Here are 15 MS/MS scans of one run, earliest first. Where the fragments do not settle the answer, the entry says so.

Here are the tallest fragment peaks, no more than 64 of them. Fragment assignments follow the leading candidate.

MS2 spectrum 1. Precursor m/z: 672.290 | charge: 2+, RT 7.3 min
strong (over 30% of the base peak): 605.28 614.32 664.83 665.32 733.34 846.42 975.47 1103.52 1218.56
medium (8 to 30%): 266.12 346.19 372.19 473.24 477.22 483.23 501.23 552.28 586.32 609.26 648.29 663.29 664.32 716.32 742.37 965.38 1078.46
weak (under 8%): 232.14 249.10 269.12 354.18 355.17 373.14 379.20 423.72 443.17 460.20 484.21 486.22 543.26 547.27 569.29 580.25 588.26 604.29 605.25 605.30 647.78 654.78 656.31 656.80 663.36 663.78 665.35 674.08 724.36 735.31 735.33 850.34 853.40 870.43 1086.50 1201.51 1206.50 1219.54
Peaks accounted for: -
Possible peptides: no peptide assigned

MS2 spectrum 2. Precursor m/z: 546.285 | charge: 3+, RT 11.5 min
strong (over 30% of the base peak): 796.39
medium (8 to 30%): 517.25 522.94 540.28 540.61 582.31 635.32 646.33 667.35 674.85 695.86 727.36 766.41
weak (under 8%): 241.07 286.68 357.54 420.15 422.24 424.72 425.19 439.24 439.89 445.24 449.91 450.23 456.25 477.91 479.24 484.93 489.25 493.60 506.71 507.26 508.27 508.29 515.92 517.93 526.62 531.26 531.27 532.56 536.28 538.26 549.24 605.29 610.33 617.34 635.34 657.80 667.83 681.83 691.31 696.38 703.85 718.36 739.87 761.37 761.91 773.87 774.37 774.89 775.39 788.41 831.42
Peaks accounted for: -
Possible peptides: unknown

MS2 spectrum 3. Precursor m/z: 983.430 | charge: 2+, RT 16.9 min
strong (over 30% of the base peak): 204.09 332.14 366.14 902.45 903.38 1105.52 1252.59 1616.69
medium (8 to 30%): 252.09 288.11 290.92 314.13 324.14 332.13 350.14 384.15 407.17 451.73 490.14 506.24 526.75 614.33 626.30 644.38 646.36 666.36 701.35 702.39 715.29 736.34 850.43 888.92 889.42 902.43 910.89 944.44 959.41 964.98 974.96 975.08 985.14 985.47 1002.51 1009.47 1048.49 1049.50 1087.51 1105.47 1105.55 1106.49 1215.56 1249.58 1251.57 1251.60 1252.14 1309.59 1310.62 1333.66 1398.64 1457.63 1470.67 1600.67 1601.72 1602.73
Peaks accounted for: -
Possible peptides: unassigned

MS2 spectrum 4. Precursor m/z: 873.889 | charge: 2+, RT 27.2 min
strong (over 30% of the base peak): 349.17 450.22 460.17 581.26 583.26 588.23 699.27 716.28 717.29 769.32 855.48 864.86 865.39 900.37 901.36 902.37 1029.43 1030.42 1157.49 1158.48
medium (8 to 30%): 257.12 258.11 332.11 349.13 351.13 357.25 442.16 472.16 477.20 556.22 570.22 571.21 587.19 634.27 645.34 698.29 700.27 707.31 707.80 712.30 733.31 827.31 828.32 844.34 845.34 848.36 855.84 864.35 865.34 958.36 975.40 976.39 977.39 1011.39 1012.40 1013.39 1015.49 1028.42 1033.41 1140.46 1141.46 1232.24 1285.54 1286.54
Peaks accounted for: [(357.25, "y_3 +PLK"), (645.34, "y_5 +C[+57.0215]Q"), (855.48, "y_7 +PI"), (1015.49, "y_8 +C[+57.0215]"), (587.19, "b_5-17"), (865.39, "parent-17(2+)")]
Possible peptides:
* QC[+57.0215]NNSQC[+57.0215]PIC[+57.0215]QPLK: 60%
* something else: 40%

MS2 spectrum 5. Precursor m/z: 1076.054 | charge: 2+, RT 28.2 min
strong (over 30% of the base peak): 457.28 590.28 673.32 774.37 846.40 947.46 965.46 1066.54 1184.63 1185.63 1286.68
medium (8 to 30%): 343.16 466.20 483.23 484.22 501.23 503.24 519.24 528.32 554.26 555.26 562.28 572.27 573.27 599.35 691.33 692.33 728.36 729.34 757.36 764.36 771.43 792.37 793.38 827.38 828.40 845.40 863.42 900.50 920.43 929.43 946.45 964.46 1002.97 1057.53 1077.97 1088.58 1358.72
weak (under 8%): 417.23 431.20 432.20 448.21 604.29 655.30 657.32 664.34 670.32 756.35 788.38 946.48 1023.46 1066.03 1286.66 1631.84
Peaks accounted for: -
Possible peptides: none found

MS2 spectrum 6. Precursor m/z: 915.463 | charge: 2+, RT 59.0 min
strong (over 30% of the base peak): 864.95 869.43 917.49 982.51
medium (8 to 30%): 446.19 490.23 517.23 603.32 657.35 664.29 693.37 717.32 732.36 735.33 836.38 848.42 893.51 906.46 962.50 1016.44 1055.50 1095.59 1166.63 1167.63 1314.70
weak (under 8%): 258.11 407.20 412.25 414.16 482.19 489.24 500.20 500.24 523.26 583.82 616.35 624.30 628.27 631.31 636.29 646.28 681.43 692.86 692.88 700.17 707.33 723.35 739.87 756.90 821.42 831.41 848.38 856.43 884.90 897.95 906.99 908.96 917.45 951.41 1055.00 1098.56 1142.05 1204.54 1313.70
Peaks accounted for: [(603.32, "y_7"), (848.42, "y_9 +NM"), (500.20, "b_5"), (628.27, "b_6 +Q"), (982.51, "b_9 +LLK"), (717.32, "y_8-17"), (1313.70, "y_13-17"), (657.35, "y_13-17(2+)"), (482.19, "b_5-18"), (906.46, "parent-18(2+)"), (1314.70, "y_13-17+i")]
Possible peptides:
* GSPEEQLLKNMASVGGGR: 30%
* something else: 70%

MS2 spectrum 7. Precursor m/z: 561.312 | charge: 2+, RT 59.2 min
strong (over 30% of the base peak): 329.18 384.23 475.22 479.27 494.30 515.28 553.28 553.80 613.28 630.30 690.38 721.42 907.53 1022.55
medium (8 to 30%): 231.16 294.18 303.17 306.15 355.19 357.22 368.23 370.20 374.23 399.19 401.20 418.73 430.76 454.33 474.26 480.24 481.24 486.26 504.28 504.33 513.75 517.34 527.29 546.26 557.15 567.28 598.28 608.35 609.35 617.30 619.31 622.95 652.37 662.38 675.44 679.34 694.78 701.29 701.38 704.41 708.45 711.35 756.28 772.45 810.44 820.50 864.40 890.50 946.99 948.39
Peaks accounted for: -
Possible peptides: no confident match

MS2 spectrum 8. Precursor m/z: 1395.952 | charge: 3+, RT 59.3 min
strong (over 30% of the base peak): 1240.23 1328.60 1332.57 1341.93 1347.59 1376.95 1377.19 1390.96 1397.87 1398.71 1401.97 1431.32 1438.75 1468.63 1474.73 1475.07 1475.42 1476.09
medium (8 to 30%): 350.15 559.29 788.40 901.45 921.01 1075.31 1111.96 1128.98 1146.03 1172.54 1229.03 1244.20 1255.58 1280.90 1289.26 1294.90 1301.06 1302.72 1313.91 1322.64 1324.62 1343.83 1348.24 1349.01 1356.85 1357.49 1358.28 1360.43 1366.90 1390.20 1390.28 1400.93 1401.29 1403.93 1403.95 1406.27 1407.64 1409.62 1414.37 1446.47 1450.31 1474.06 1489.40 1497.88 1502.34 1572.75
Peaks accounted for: -
Possible peptides: no peptide assigned

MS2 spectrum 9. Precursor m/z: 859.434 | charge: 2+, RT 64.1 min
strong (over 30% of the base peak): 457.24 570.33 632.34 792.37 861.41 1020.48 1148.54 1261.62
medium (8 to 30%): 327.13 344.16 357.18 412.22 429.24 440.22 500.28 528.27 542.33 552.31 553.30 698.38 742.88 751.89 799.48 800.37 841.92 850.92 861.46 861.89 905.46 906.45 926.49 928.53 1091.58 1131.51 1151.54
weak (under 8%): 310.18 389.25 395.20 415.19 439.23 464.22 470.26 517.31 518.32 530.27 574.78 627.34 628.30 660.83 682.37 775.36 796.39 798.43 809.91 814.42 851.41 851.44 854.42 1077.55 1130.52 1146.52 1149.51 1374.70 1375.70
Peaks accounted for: [(457.24, "y_3 +YFK"), (570.33, "y_4 +L"), (698.38, "y_5 +Q"), (926.49, "y_7 +ID"), (792.37, "b_6"), (905.46, "b_7 +I"), (1020.48, "b_8 +D"), (1148.54, "b_9 +Q"), (574.78, "b_9(2+)"), (1261.62, "b_10 +L"), (439.23, "y_3-18"), (440.22, "y_3-17"), (552.31, "y_4-18"), (553.30, "y_4-17"), (796.39, "y_6-17"), (775.36, "b_6-17"), (1130.52, "b_9-18"), (1131.51, "b_9-17"), (850.92, "parent-17(2+)")]
Possible peptides:
* QQRNHQIDQLYFK: 35%
* something else: 65%

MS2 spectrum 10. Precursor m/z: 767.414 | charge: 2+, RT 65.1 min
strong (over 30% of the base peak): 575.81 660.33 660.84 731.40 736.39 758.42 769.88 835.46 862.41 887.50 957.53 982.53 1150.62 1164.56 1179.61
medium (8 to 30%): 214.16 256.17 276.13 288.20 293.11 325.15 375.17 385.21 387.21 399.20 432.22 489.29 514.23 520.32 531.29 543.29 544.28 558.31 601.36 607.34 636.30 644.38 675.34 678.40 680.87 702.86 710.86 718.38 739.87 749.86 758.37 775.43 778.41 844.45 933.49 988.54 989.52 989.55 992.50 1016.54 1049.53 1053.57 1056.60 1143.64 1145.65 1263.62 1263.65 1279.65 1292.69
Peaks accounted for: -
Possible peptides: no confident match

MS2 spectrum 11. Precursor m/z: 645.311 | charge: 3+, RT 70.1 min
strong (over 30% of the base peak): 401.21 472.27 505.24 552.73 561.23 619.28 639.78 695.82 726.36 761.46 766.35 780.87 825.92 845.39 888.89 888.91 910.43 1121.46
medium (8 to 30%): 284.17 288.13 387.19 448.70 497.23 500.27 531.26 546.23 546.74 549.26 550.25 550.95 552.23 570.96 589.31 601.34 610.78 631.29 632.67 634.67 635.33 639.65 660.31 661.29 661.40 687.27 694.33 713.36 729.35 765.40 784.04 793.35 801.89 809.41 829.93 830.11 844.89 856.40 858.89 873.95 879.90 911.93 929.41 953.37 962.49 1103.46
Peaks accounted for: -
Possible peptides: not identified

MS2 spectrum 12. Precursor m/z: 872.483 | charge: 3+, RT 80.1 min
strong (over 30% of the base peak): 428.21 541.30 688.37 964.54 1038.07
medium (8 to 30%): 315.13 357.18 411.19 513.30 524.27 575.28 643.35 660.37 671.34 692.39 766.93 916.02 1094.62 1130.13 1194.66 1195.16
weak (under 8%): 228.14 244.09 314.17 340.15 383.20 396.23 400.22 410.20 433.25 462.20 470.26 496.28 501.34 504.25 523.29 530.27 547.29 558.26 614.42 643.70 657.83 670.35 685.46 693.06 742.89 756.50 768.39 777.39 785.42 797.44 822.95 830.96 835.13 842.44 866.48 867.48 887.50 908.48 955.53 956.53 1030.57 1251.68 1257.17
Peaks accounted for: [(1038.07, "y_18(2+)"), (1094.62, "y_19(2+) +L"), (1130.13, "y_20(2+) +A"), (1194.66, "y_21(2+) +E"), (228.14, "b_2 +VQ"), (357.18, "b_3 +E"), (428.21, "b_4 +A"), (541.30, "b_5 +L"), (955.53, "b_18(2+)"), (340.15, "b_3-17"), (410.20, "b_4-18"), (411.19, "b_4-17"), (524.27, "b_5-17"), (400.22, "a_4"), (513.30, "a_5"), (866.48, "parent-18(3+)"), (314.17, "int EAL"), (504.25, "int QIFD"), (1195.16, "y_21(2+)+i")]
Possible peptides:
* VQEALVTKYGLALPSNPQIFDRR: 90%
Mods: none
Intensity explained: 48%
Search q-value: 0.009

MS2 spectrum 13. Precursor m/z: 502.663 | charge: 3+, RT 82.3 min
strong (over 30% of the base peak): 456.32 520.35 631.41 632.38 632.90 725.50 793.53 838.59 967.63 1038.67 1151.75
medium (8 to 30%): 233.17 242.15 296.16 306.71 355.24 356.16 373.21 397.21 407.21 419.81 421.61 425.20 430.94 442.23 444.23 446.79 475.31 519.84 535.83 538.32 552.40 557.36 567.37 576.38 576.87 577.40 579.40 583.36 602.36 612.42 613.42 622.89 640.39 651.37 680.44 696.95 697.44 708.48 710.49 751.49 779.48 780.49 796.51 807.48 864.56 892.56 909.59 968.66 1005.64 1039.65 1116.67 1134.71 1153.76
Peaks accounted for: [(456.32, "y_4"), (612.42, "y_5 +R"), (306.71, "y_5(2+)"), (725.50, "y_6 +L"), (838.59, "y_7 +I"), (967.63, "y_8 +E"), (1038.67, "y_9 +A"), (519.84, "y_9(2+)"), (1151.75, "y_10 +L"), (576.38, "y_10(2+)"), (696.95, "y_12(2+) +LQ"), (355.24, "b_3 +LLQ"), (680.44, "b_12(2+)"), (708.48, "y_6-17"), (631.41, "y_11-18(2+)"), (651.37, "b_6-17"), (242.15, "int LQ")]
Possible peptides:
* LLQLAEILRPVLK: 99%
Mods: none
Intensity explained: 45%
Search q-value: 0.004

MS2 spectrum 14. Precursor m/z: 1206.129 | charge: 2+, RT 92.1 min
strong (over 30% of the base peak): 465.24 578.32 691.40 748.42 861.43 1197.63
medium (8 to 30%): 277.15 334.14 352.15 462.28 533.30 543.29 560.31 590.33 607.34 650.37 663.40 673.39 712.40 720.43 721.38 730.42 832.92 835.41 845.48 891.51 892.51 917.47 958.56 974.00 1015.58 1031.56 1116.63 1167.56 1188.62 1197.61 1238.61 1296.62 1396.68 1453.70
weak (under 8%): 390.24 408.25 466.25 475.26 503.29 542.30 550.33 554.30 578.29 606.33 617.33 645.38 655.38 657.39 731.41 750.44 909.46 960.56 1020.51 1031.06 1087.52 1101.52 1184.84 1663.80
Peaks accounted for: [(503.29, "y_4"), (650.37, "y_5 +F"), (1396.68, "y_11"), (277.15, "b_2 +YI"), (390.24, "b_3 +I"), (1015.58, "b_8"), (1116.63, "b_9 +T"), (917.47, "y_7-17"), (1197.61, "parent-17(2+)")]
Possible peptides:
* YIIIRDLQTMETFHFISQR: 60%
* something else: 40%

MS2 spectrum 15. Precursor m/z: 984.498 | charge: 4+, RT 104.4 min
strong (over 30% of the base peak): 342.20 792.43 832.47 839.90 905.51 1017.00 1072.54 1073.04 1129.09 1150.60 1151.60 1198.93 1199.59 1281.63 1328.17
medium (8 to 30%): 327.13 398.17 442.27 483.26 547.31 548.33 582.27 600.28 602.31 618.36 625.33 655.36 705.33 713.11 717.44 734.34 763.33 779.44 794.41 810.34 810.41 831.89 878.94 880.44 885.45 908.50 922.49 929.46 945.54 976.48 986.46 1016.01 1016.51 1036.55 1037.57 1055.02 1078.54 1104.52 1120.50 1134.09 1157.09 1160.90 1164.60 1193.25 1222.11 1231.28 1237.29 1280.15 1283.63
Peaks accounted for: -
Possible peptides: no reliable match

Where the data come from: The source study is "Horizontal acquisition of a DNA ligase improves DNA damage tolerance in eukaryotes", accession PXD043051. The sample analysed here came from Adineta vaga. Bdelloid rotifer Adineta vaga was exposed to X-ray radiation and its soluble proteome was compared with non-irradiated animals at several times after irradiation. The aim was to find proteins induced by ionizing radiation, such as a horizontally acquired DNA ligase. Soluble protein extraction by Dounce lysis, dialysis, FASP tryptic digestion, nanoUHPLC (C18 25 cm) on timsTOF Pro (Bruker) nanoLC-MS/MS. Sample conditions: material: whole animal soluble protein extract. Proteins were digested with trypsin. Run on timsTOF Pro.